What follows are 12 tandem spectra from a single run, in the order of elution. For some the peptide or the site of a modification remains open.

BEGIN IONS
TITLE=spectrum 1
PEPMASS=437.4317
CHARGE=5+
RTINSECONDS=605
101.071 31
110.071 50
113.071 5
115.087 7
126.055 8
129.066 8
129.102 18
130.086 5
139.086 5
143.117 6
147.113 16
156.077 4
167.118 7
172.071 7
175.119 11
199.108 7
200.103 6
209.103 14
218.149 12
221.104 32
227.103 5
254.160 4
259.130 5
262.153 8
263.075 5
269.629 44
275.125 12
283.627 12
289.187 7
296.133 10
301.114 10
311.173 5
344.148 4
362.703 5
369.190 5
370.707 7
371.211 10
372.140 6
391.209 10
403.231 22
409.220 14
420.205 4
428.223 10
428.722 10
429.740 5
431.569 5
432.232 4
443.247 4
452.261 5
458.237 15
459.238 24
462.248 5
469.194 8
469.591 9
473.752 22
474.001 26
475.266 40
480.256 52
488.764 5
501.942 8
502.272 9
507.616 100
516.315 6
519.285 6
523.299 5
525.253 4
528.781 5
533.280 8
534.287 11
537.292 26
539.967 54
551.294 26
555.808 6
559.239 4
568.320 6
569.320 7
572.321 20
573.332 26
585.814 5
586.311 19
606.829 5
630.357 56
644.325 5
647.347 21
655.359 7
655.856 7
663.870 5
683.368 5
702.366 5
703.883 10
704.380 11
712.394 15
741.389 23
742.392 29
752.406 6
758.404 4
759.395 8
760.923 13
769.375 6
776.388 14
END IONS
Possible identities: {"HHN(-nh3)PPPPPPRPPHRPQWR": 0.75}
Peak identities:
| m/z | ion |
|---|---|
| 101.07 | immonium Q |
| 110.07 | immonium H |
| 175.12 | y1 |
| 275.13 | b2 |
| 283.63 | b5^2 |
| 344.15 | a3 |
| 372.14 | b3 |
| 420.21 | b8-18^2 |
| 469.19 | b4 |
| 475.27 | y11^3 |
| 480.26 | y7-17^2 |
| 488.76 | y7^2 |
| 507.62 | y12^3 |
| 528.78 | y8-17^2 |
| 533.28 | b14^3 |
| 537.29 | y8^2 |
| 539.97 | y13^3 |
| 572.32 | y14^3 |
| 586.31 | y4 |
| 606.83 | y9-17^2 |
| 644.33 | b12-17^2 |
| 655.36 | y10-17^2 |
| 655.86 | y10-17^2+i |
| 663.87 | y10^2 |
| 703.88 | y11-17^2 |
| 704.38 | y11-17^2+i |
| 712.39 | y11^2 |
| 752.41 | y12-17^2 |
| 760.92 | y12^2 |

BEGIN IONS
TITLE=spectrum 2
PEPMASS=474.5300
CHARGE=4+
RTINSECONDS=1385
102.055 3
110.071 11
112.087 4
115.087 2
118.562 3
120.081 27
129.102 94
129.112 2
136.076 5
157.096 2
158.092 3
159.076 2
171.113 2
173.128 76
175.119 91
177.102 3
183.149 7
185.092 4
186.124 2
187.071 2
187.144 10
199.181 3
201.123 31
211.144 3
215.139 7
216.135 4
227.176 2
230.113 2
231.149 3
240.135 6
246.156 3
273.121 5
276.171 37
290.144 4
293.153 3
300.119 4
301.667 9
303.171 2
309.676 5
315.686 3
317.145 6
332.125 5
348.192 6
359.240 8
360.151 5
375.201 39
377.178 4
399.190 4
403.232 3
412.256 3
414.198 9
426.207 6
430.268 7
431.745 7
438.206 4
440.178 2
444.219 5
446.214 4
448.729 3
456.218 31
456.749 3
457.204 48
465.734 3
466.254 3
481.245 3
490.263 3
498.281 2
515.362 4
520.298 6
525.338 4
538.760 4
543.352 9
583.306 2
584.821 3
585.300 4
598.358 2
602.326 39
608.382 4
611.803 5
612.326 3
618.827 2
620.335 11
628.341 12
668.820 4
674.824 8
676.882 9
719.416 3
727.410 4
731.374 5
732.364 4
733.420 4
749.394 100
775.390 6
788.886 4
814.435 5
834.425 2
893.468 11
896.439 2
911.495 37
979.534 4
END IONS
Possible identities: {"SKTLIIAEKPSVAT(-h2o)DLAR": 0.65, "SKTLIIAEKPSVATD(-h2o)LAR": 0.20}
Too few site-determining ions to place the modification firmly.
Peak identities, taking the likeliest candidate:
| m/z | ion |
|---|---|
| 102.06 | immonium E |
| 112.09 | immonium R-17 |
| 129.11 | immonium R |
| 158.09 | y1-17 |
| 175.12 | y1 |
| 216.14 | b2 |
| 246.16 | y2 |
| 359.24 | y3 |
| 412.26 | b4-18 |
| 430.27 | b4 |
| 520.30 | y10^2 |
| 525.34 | b5-18 |
| 543.35 | b5 |
| 584.82 | y11^2 |
| 620.34 | y12^2 |
| 628.34 | y6 |
| 676.88 | y13^2 |
| 727.41 | y7 |
| 733.42 | y14^2 |
| 814.44 | y8 |
| 911.50 | y9 |

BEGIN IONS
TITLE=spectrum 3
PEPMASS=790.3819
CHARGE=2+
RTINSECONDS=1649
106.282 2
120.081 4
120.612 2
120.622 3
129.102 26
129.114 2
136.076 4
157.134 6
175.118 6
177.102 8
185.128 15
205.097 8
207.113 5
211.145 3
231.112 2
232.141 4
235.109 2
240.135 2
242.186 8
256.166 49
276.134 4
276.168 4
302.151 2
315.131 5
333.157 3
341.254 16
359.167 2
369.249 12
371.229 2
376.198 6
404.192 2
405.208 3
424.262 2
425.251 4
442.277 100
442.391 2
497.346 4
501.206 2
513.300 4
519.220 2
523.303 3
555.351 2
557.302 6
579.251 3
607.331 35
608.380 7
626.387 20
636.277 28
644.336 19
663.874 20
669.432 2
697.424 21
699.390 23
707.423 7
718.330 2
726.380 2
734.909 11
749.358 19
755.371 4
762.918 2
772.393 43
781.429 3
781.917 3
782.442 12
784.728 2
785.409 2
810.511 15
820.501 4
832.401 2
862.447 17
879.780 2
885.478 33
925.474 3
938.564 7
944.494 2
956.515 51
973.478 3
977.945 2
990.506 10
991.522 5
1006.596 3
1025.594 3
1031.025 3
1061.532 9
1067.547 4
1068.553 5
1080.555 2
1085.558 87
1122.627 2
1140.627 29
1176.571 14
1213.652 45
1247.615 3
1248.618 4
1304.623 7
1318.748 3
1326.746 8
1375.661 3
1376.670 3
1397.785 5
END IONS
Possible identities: {"GFAGADAQLIGC(pam)ETR": 0.90}
Peak identities:
| m/z | ion |
|---|---|
| 120.08 | immonium F |
| 129.11 | immonium R |
| 175.12 | y1 |
| 177.10 | a2 |
| 205.10 | b2 |
| 276.13 | b3 |
| 276.17 | y2 |
| 333.16 | b4 |
| 376.20 | a5 |
| 404.19 | b5 |
| 405.21 | y3 |
| 501.21 | b6-18 |
| 519.22 | b6 |
| 579.25 | y4 |
| 636.28 | y5 |
| 749.36 | y6 |
| 862.45 | y7 |
| 944.49 | b10 |
| 973.48 | y8-17 |
| 990.51 | y8 |
| 1061.53 | y9 |
| 1176.57 | y10 |
| 1247.62 | y11 |
| 1248.62 | y11+i |
| 1304.62 | y12 |
| 1375.66 | y13 |
| 1376.67 | y13+i |

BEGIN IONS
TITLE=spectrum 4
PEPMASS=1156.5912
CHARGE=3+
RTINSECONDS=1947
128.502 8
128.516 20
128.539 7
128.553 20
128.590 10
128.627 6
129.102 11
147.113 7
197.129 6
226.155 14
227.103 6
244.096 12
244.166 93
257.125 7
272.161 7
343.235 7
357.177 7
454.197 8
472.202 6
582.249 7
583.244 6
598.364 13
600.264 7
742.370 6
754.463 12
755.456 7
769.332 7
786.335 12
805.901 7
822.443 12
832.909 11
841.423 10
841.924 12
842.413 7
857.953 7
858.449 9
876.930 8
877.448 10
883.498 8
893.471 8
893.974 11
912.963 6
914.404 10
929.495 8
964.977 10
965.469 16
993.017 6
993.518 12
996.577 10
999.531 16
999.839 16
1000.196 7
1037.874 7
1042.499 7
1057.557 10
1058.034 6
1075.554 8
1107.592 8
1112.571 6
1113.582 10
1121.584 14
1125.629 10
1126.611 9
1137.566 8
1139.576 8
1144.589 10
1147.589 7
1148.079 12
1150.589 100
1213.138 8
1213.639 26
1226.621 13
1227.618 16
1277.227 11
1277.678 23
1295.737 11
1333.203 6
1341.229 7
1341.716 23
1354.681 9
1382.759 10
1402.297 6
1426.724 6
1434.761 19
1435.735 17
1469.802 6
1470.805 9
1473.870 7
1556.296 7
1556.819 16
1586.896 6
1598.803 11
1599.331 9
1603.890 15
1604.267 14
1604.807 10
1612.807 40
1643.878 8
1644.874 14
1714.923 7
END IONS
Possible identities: {"ENLDQWQKLAQQ(deam)QAAASSSSGLELERPASVPK": 0.50, "ENLDQWQKLAQQQ(deam)AAASSSSGLELERPASVPK": 0.20}
Too few site-determining ions to place the modification firmly.
Peak identities, taking the likeliest candidate:
| m/z | ion |
|---|---|
| 129.10 | y1-18 |
| 147.11 | y1 |
| 197.13 | internal VP |
| 226.16 | y2-18 |
| 244.10 | b2 |
| 244.17 | y2 |
| 343.24 | y3 |
| 357.18 | b3 |
| 454.20 | b4-18 |
| 472.20 | b4 |
| 582.25 | b5-18 |
| 583.24 | b5-17 |
| 598.36 | y6 |
| 600.26 | b5 |
| 742.37 | b12^2 |
| 754.46 | y7 |
| 786.34 | b6 |
| 822.44 | y16^2 |
| 832.91 | b14-18^2 |
| 841.92 | b14^2 |
| 857.95 | y17^2 |
| 858.45 | y17^2+i |
| 883.50 | y8 |
| 893.47 | y18^2 |
| 893.97 | y18^2+i |
| 912.96 | b16^2 |
| 914.40 | b7 |
| 993.02 | y20^2 |
| 993.52 | y20^2+i |
| 996.58 | y9 |
| 1042.50 | b8 |
| 1057.56 | y21^2 |
| 1075.55 | y30^3 |
| 1112.57 | y22-18^2 |
| 1113.58 | y31^3 |
| 1121.58 | y22^2 |
| 1125.63 | y10 |
| 1137.57 | b9-18 |
| 1148.08 | y23-18^2 |
| 1150.59 | prec-18^3 |
| 1213.64 | y24^2 |
| 1226.62 | b10 |
| 1227.62 | b10+i |
| 1277.68 | y25^2 |
| 1295.74 | y12 |
| 1333.20 | y26-17^2 |
| 1341.72 | y26^2 |
| 1354.68 | b11 |
| 1382.76 | y13 |
| 1434.76 | y27^2 |
| 1469.80 | y14 |
| 1470.81 | y14+i |
| 1556.30 | y29^2 |
| 1556.82 | y15 |
| 1604.27 | b30-17^2 |
| 1612.81 | b30^2 |
| 1643.88 | y16 |
| 1644.87 | y16+i |
| 1714.92 | y17 |

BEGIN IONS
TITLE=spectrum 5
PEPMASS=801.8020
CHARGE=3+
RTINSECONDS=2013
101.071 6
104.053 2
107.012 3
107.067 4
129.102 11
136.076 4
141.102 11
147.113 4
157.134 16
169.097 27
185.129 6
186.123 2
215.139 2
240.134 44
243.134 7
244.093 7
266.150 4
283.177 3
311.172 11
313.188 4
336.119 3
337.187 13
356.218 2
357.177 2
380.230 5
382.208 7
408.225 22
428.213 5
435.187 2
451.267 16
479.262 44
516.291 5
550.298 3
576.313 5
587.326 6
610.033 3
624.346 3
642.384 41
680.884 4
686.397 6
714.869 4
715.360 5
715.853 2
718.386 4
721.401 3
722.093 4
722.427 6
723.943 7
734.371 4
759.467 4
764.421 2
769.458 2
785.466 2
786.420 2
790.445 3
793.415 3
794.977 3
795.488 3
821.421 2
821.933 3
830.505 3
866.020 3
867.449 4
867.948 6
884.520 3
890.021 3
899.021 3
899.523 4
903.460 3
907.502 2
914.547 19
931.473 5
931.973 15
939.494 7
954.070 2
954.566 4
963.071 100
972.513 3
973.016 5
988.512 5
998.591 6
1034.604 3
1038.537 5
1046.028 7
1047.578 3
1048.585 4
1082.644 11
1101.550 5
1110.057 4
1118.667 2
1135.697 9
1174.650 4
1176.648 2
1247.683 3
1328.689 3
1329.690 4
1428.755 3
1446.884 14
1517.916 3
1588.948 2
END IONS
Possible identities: {"PAAPAAPPAAAAPTIPLRPAGLGGGIK": 0.99}
Peak identities:
| m/z | ion |
|---|---|
| 129.10 | y1-18 |
| 141.10 | a2 |
| 147.11 | y1 |
| 169.10 | b2 |
| 215.14 | internal TI |
| 240.13 | b3 |
| 266.15 | internal APP |
| 311.17 | internal AAPA |
| 337.19 | b4 |
| 380.23 | a5 |
| 382.21 | internal PAAAA |
| 408.23 | b5 |
| 451.27 | a6 |
| 479.26 | b6 |
| 576.31 | b7 |
| 722.09 | y24^3 |
| 722.43 | y24^3+i |
| 723.94 | y15^2 |
| 759.47 | y16^2 |
| 769.46 | y9 |
| 794.98 | y17^2 |
| 830.51 | y18^2 |
| 866.02 | y19^2 |
| 914.55 | y20^2 |
| 954.07 | y21-18^2 |
| 954.57 | y21-17^2 |
| 963.07 | y21^2 |
| 998.59 | y22^2 |
| 1082.64 | y24^2 |
| 1118.67 | y12-17 |
| 1135.70 | y12 |
| 1446.88 | y15 |
| 1517.92 | y16 |
| 1588.95 | y17 |

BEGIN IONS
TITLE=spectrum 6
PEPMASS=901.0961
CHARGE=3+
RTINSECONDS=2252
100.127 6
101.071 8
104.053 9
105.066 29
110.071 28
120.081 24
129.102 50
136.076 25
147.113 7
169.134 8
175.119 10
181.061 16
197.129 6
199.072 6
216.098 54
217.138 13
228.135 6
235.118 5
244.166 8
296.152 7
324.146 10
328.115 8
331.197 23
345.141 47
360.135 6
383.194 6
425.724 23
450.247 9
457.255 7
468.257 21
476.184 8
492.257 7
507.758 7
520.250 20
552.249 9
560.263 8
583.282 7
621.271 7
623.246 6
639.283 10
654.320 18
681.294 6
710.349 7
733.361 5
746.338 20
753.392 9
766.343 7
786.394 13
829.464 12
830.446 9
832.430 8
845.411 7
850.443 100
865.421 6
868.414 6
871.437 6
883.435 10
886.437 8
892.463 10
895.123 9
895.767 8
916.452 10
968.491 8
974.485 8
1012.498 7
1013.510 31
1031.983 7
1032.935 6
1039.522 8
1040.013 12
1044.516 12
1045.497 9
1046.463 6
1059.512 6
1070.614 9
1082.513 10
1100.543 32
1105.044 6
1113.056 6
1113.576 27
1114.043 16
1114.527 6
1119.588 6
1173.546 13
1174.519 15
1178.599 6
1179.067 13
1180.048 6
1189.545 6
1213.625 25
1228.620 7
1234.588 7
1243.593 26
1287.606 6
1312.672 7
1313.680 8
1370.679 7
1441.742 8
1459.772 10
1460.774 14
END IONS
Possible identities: {"SQEMFMNN(deam)MKFVLSYPVADHPSK": 0.35, "SQEMFMN(deam)NMKFVLSYPVADHPSK": 0.30, "SQEMFMNNMKFVLSYPVADHPSK isolated at M+1": 0.25}
Deamidation and a 13C precursor both add about 1 Da.
Peak identities, taking the likeliest candidate:
| m/z | ion |
|---|---|
| 101.07 | immonium Q |
| 104.05 | immonium M |
| 110.07 | immonium H |
| 120.08 | immonium F |
| 129.10 | y1-18 |
| 136.08 | immonium Y |
| 147.11 | y1 |
| 169.13 | internal PV-28 |
| 197.13 | internal PV |
| 199.07 | b2-17 |
| 216.10 | b2 |
| 235.12 | internal HP |
| 328.12 | b3-17 |
| 331.20 | y3 |
| 345.14 | b3 |
| 383.19 | internal PVAD |
| 425.72 | y8^2 |
| 450.25 | y4-18 |
| 468.26 | y4 |
| 476.18 | b4 |
| 520.25 | internal PVADH |
| 583.28 | y5 |
| 623.25 | b5 |
| 654.32 | y6 |
| 753.39 | y7 |
| 832.43 | y8-18 |
| 850.44 | y8 |
| 974.49 | y17^2 |
| 1013.51 | y9 |
| 1040.01 | y18^2 |
| 1082.51 | y10-18 |
| 1100.54 | y10 |
| 1105.04 | y19-17^2 |
| 1179.07 | y20^2 |
| 1213.63 | y11 |
| 1234.59 | y21-18^2 |
| 1243.59 | y21^2 |
| 1312.67 | y12 |
| 1313.68 | y12+i |
| 1441.74 | y13-18 |
| 1459.77 | y13 |
| 1460.77 | y13+i |

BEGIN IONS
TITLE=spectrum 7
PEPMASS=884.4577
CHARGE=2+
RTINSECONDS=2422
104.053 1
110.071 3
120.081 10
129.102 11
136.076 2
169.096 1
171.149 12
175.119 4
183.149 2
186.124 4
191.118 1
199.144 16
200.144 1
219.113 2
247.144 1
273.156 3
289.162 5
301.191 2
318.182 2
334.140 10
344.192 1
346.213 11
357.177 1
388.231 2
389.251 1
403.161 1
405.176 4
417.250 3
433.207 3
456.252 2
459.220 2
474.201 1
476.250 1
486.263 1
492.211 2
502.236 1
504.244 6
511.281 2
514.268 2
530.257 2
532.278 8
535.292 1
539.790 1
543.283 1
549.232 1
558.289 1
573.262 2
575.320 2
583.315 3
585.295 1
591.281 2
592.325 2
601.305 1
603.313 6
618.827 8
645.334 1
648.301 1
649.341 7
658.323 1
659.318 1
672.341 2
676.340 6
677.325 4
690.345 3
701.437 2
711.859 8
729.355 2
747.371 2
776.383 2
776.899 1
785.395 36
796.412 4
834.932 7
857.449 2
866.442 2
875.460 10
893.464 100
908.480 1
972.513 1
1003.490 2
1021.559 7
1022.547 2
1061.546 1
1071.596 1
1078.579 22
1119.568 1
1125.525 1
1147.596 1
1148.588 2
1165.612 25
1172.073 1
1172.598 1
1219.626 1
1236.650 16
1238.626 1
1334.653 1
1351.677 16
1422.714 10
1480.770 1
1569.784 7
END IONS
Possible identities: {"VVFADASGKPFGGFVGGR": 0.90}
Peak identities:
| m/z | ion |
|---|---|
| 120.08 | immonium F |
| 171.15 | a2 |
| 175.12 | y1 |
| 186.12 | internal GK |
| 191.12 | internal FA-28 |
| 199.14 | b2 |
| 219.11 | internal FA |
| 247.14 | internal VF |
| 273.16 | internal SGK |
| 289.16 | y3 |
| 318.18 | internal VFA |
| 334.14 | internal FAD |
| 344.19 | internal ASGK |
| 346.21 | b3 |
| 388.23 | y4 |
| 405.18 | internal FADA |
| 417.25 | b4 |
| 433.21 | internal VFAD |
| 511.28 | y10^2 |
| 514.27 | b5-18 |
| 532.28 | b5 |
| 535.29 | y5 |
| 539.79 | y11^2 |
| 575.32 | a6 |
| 583.32 | y12^2 |
| 592.33 | y6 |
| 603.31 | b6 |
| 618.83 | y13^2 |
| 649.34 | y7 |
| 672.34 | b7-18 |
| 676.34 | y14^2 |
| 690.35 | b7 |
| 711.86 | y15^2 |
| 729.36 | b8-18 |
| 747.37 | b8 |
| 776.38 | y16-18^2 |
| 785.40 | y16^2 |
| 796.41 | y8 |
| 834.93 | y17^2 |
| 857.45 | b9-18 |
| 875.46 | b9 |
| 893.46 | y9 |
| 972.51 | b10 |
| 1021.56 | y10 |
| 1061.55 | y11-17 |
| 1078.58 | y11 |
| 1147.60 | y12-18 |
| 1148.59 | y12-17 |
| 1165.61 | y12 |
| 1219.63 | y13-17 |
| 1236.65 | y13 |
| 1334.65 | y14-17 |
| 1351.68 | y14 |
| 1422.71 | y15 |
| 1569.78 | y16 |

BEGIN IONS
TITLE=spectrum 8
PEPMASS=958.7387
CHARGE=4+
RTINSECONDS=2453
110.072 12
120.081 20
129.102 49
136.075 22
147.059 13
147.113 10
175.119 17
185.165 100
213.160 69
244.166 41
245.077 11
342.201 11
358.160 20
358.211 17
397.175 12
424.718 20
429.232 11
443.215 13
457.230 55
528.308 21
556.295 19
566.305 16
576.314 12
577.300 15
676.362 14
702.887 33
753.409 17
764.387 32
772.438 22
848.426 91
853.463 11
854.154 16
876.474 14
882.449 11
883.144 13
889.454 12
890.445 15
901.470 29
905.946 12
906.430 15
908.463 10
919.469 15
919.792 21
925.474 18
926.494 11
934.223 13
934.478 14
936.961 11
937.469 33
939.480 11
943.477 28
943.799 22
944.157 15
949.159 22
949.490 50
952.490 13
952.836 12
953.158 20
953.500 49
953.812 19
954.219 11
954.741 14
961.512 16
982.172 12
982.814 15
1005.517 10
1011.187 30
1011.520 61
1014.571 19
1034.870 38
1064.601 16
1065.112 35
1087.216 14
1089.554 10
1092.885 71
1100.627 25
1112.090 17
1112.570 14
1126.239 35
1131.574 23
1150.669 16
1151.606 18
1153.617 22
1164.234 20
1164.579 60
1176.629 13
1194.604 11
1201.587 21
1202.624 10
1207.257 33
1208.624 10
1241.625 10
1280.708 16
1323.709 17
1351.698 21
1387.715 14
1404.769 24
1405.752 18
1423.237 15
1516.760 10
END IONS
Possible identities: {"VLEDVC(pam)ASVAEYMKNQEFAKTPGVHLEGPFINPK": 0.80}
Peak identities:
| m/z | ion |
|---|---|
| 110.07 | immonium H |
| 120.08 | immonium F |
| 129.10 | y1-18 |
| 136.08 | immonium Y |
| 147.11 | y1 |
| 185.17 | a2 |
| 213.16 | b2 |
| 244.17 | y2 |
| 342.20 | b3 |
| 358.16 | internal LED |
| 358.21 | y3 |
| 429.23 | a4 |
| 457.23 | b4 |
| 556.30 | b5 |
| 576.31 | y10^2 |
| 702.89 | y13^2 |
| 753.41 | y14^2 |
| 772.44 | y7 |
| 882.45 | y23^3 |
| 901.47 | y8 |
| 925.47 | y24^3 |
| 926.49 | y17^2 |
| 949.16 | y25^3 |
| 949.49 | y25^3+i |
| 954.22 | prec-18^4 |
| 982.17 | y26^3 |
| 1011.19 | y27^3 |
| 1011.52 | y27^3+i |
| 1014.57 | y9 |
| 1034.87 | y28^3 |
| 1092.89 | y29^3 |
| 1112.09 | y20^2 |
| 1151.61 | y10 |
| 1164.23 | y31^3 |
| 1207.26 | y32^3 |
| 1241.63 | y22^2 |
| 1387.72 | y24^2 |
| 1404.77 | y13 |
| 1423.24 | y25^2 |

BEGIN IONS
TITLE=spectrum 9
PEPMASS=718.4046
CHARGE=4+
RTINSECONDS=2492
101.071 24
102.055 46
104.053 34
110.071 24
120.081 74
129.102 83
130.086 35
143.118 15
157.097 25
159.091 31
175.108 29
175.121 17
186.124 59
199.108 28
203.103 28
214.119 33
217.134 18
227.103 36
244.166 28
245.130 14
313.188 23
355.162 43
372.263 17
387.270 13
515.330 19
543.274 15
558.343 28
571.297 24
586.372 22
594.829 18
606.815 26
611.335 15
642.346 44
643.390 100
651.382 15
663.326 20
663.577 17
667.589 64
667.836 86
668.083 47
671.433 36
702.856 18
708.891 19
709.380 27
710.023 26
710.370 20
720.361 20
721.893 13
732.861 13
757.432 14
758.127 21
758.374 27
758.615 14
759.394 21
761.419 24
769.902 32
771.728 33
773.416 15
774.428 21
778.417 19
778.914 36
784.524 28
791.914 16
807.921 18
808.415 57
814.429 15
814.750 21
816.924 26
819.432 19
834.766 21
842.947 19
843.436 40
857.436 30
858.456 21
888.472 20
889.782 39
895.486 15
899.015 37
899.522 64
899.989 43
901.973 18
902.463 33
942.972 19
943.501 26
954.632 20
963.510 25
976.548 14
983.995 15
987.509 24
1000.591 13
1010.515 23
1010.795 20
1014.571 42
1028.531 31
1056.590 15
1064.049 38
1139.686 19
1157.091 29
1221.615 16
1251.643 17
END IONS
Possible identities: {"KLGRELGLFC(pam)IDESVGQGLILWKPK": 0.60}
Peak identities:
| m/z | ion |
|---|---|
| 101.07 | immonium Q |
| 102.06 | immonium E |
| 120.08 | immonium F |
| 129.10 | y1-18 |
| 130.09 | y1-17 |
| 159.09 | immonium W |
| 244.17 | y2 |
| 372.26 | y3 |
| 558.34 | y4 |
| 594.83 | b10^2 |
| 651.38 | b11^2 |
| 671.43 | y5 |
| 708.89 | b12^2 |
| 773.42 | b13^2 |
| 784.52 | y6 |
| 807.92 | b14-18^2 |
| 808.42 | b14-17^2 |
| 816.92 | b14^2 |
| 857.44 | b15-18^2 |
| 954.63 | y8 |
| 987.51 | b18^2 |
| 1139.69 | y10 |

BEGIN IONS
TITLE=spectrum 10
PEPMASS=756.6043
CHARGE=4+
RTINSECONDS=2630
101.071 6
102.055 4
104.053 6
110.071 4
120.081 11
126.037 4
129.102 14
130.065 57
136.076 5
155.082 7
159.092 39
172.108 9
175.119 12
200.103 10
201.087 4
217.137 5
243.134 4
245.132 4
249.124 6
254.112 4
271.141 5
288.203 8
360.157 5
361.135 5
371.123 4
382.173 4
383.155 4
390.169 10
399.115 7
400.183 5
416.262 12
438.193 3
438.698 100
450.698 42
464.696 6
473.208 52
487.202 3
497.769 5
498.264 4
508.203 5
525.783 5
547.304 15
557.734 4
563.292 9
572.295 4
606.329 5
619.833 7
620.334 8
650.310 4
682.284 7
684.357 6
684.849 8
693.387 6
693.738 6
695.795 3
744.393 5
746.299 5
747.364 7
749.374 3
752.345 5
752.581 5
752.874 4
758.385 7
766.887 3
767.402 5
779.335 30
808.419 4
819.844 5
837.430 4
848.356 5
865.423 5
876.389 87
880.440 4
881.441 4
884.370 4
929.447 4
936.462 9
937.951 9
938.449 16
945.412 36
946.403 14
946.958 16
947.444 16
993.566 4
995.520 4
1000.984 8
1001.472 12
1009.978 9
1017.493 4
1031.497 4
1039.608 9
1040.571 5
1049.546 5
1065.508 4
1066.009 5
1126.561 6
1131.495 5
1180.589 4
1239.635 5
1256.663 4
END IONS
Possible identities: no peptide assigned

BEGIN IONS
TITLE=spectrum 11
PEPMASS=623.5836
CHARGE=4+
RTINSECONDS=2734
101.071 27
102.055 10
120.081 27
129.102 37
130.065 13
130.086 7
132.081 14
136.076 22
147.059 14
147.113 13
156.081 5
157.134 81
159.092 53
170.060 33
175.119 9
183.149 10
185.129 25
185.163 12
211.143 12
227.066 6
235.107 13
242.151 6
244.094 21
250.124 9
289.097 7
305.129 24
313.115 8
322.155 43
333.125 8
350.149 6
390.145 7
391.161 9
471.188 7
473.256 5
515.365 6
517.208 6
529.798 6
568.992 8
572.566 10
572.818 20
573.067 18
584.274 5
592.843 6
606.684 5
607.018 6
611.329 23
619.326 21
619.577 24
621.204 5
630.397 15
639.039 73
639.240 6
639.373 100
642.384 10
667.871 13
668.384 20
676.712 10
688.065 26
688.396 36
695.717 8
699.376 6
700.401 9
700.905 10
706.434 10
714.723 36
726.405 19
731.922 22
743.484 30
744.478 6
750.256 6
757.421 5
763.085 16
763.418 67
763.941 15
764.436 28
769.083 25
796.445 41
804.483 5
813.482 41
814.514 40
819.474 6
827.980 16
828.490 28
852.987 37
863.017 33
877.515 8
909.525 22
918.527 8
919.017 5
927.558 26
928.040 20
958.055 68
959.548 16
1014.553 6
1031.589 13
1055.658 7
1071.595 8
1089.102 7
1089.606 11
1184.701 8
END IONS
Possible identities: {"WYGGC(pam)EVVDKVEQLAIDRVLK": 0.75}
Peak identities:
| m/z | ion |
|---|---|
| 101.07 | immonium Q |
| 102.06 | immonium E |
| 129.10 | y1-18 |
| 130.09 | y1-17 |
| 136.08 | immonium Y |
| 147.11 | y1 |
| 159.09 | immonium W |
| 289.10 | internal GGC(pam) |
| 322.16 | a2 |
| 350.15 | b2 |
| 515.37 | y4 |
| 619.33 | prec-17^4 |
| 619.58 | prec-17^4+i |
| 630.40 | y5 |
| 642.38 | y11^2 |
| 676.71 | y17^3 |
| 695.72 | y18^3 |
| 706.43 | y12^2 |
| 714.72 | y19^3 |
| 743.48 | y6 |
| 763.94 | y13^2 |
| 769.08 | y20^3 |
| 804.48 | y14-18^2 |
| 813.48 | y14^2 |
| 814.51 | y7 |
| 863.02 | y15^2 |
| 918.53 | y16-18^2 |
| 919.02 | y16-17^2 |
| 1014.55 | y17^2 |
| 1055.66 | y9 |
| 1071.60 | y19^2 |
| 1184.70 | y10 |

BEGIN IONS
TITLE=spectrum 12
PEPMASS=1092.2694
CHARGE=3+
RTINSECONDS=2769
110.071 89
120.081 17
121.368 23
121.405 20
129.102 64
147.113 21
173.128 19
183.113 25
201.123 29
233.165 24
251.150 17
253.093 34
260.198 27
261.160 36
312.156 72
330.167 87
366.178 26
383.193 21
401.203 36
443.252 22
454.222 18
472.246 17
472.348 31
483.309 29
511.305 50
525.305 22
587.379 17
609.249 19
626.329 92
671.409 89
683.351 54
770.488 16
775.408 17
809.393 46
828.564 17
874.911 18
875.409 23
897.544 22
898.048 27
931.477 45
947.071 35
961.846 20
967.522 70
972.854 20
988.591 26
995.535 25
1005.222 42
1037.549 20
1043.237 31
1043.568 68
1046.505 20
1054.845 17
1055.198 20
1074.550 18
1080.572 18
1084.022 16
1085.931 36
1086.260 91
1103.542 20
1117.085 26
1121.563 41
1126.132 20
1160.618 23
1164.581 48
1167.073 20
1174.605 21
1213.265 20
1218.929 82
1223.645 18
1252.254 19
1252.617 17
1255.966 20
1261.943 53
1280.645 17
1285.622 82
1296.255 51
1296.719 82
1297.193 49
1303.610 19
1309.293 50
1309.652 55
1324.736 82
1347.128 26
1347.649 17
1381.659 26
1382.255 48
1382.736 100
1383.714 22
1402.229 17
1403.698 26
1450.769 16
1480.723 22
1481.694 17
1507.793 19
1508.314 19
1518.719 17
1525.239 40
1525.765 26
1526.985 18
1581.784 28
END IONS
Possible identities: {"FLLHDGPPFANGDVHMGTALNKILKDLVLK isolated at M+1": 0.65}
Peak identities:
| m/z | ion |
|---|---|
| 110.07 | immonium H |
| 120.08 | immonium F |
| 129.10 | y1-18 |
| 147.11 | y1 |
| 233.17 | a2 |
| 260.20 | y2 |
| 261.16 | b2 |
| 366.18 | internal LHD |
| 472.35 | y4 |
| 483.31 | a4 |
| 511.31 | b4 |
| 587.38 | y5 |
| 626.33 | b5 |
| 683.35 | b6 |
| 809.39 | b15^2 |
| 828.56 | y7 |
| 874.91 | b16^2 |
| 875.41 | b16^2+i |
| 897.54 | y16^2 |
| 898.05 | y16^2+i |
| 947.07 | y17^2 |
| 967.52 | y27^3 |
| 1005.22 | y28^3 |
| 1085.93 | prec-18^3 |
| 1086.26 | prec-17^3 |
| 1167.07 | b22^2 |
| 1223.65 | b23^2 |
| 1324.74 | y25^2 |
| 1381.66 | b13 |
| 1382.26 | y26^2 |
| 1450.77 | y27^2 |
| 1480.72 | b14 |
| 1507.79 | b28^2 |

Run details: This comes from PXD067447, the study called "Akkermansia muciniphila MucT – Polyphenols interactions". Organism: Akkermansia muciniphila ATCC BAA-835. Cell pellets lysed by sonication in Tris buffer, proteins reduced, alkylated and trypsin digested; peptides analysed by nanoLC-MS/MS on an nLC1000 with an Orbitrap Exploris 480. Conditions of this sample: strain: MucT (ATCC BAA-835); material: cells; medium: basal medium; treatment: vehicle control; time: 12 h. Protein digestion was performed with trypsin. The peptide ions were fragmented by HCD; the mass spectrometer was Orbitrap Exploris 480.